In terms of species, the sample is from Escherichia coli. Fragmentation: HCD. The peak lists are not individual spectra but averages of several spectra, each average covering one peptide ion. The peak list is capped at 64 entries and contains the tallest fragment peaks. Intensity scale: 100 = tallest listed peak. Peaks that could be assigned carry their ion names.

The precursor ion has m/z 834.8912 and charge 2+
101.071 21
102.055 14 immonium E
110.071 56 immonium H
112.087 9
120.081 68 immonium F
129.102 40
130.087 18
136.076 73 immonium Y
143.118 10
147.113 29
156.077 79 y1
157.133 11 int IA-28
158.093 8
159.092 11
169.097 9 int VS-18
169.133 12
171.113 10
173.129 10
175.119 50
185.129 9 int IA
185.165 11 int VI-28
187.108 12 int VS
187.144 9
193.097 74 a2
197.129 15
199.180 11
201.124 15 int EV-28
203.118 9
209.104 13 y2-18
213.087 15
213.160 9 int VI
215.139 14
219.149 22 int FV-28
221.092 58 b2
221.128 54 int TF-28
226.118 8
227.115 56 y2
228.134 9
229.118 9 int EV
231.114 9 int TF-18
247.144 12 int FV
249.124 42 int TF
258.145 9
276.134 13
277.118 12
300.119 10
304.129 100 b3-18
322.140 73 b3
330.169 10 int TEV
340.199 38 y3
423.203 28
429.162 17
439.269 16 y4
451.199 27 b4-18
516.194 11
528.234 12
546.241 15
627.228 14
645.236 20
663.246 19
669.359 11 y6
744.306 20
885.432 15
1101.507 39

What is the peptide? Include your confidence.
GYTFVSETDTEVIAH
Confidence in the match: 0.99